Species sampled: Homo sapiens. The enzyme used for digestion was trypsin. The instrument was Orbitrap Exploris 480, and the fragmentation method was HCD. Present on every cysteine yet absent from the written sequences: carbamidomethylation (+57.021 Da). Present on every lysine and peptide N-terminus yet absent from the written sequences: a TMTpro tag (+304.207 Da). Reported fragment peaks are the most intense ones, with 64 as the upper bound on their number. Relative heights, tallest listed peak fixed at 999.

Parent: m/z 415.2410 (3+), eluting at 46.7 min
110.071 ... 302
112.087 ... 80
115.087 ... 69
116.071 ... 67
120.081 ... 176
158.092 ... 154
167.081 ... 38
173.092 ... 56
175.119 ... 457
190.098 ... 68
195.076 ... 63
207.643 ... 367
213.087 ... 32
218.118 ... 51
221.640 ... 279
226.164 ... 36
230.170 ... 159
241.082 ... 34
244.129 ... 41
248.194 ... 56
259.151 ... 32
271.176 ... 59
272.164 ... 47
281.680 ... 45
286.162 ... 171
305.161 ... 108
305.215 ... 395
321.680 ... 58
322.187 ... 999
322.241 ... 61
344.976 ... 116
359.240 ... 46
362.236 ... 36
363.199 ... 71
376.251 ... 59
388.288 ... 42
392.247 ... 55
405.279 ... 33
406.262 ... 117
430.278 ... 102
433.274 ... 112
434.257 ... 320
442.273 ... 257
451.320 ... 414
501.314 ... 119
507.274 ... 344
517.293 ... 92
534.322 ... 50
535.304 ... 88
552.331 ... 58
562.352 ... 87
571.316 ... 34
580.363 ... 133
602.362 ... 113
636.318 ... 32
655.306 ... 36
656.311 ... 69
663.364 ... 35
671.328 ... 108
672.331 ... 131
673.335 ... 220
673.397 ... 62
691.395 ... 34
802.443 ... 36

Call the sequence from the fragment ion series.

The neutral mass calculated from the precursor m/z 415.2410 and charge 3+ is 1242.701 Da.

y ions in order from the C-terminus, measured from water plus a proton (19.018):
y1 175.119: +156.101 = R
y3 359.240: +184.121 = a gap that may be A + L/I (this step gives no order)
y4 430.278: +71.038 = A
y5 501.314: +71.036 = A
y6 602.362: +101.048 = T
y7 673.397: +71.035 = A
y8 802.443: +129.046 = E
From the final y ion to the whole peptide (MH+): 441.27 = H with the terminal +304.21

b series from the N-terminal end, starting value H+ (1.007):
b1 442.273: +441.266 = H with the terminal +304.21
b2 571.316: +129.043 = E

Sequence with mass gaps: HEATAA(184.121 Da)R.

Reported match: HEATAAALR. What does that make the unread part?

AL accounts for the 184.121 gap (calc. 184.121).
Total: 1242.701 Da calculated, 1242.701 Da from the precursor.

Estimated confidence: 99%
Peak annotations: 175.12 y1, 305.22 cleaved tag, 110.07 imm. H, 221.64 b1²⁺, 442.27 b1, 286.16 b2²⁺, 158.09 y1-NH3, 501.31 y5, 602.36 y6, 430.28 y4, 535.30 b8²⁺, 112.09 imm. R-NH3, 363.20 b4-H2O²⁺, 673.40 y7, 271.18 y2-NH3, 321.68 b3²⁺, 359.24 y3, 244.13 int. ATA, 802.44 y8, 571.32 b2